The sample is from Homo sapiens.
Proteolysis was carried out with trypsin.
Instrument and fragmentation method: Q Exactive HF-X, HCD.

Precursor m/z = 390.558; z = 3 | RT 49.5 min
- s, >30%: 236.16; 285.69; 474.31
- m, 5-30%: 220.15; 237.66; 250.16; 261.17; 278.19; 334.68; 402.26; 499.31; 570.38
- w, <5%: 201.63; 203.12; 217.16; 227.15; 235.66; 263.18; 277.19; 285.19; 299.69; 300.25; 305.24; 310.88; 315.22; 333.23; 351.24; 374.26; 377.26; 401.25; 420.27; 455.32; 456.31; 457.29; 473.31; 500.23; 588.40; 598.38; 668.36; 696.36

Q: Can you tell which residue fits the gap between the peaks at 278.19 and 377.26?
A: The residue mass of valine (V) is 99.07, which matches the gap of 99.07.

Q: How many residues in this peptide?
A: 10 amino acid residues.

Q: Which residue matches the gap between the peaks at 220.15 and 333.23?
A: The residue matching the gap of 113.08 is leucine or isoleucine (L/I), residue mass 113.08.

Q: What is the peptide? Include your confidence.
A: GR(+6)LS(ph)PVPVPR(+6)
Confidence: 0.99
Competing matches: none

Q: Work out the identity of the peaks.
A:
* 201.63 = b4-H3PO4++
* 203.12 = b2-NH3+
* 220.15 = b2+
* 237.66 = y4++
* 250.16 = b5-H3PO4++
* 261.17 = y2-NH3+
* 278.19 = y2+
* 299.69 = b6-H3PO4++
* 305.24 = a3+
* 315.22 = b3-H2O+
* 333.23 = b3+
* 377.26 = y3+
* 402.26 = b4-H3PO4+
* 457.29 = y4-NH3+
* 474.31 = y4+
* 499.31 = b5-H3PO4+
* 500.23 = b4+
* 598.38 = b6-H3PO4+
* 668.36 = a6+
* 696.36 = b6+